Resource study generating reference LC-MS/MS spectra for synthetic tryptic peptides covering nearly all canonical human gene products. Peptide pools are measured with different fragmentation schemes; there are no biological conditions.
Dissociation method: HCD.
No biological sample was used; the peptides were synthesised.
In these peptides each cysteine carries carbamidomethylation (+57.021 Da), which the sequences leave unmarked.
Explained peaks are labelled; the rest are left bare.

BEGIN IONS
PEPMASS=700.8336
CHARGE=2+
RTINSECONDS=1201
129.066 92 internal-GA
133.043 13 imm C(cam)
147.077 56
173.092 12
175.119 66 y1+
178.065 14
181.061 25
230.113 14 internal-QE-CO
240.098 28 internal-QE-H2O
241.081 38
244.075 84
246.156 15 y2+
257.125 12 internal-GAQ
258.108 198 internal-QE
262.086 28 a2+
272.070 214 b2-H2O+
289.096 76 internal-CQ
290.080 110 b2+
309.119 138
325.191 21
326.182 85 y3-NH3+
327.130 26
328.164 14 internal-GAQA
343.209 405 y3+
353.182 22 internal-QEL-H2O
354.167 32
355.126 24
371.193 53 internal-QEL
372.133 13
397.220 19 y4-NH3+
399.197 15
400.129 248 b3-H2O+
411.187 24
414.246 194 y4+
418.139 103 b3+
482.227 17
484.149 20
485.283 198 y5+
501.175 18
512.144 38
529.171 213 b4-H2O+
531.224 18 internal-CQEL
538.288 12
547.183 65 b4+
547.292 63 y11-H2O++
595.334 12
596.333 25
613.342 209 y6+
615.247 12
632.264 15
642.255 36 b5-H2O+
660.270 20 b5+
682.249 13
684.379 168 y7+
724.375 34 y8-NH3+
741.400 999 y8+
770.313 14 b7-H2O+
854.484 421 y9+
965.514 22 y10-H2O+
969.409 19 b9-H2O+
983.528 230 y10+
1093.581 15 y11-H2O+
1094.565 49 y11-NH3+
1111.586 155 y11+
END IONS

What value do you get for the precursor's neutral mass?
From (m/z − 1.00728) × 2 we get 1399.653 Da.

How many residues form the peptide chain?
The peptide has 13 residues.

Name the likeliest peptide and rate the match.
ECQELGAQAAPAR
Match confidence: 99%

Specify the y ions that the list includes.
y1, y2, y3, y4, y5, y6, y7, y8, y9, y10 and y11.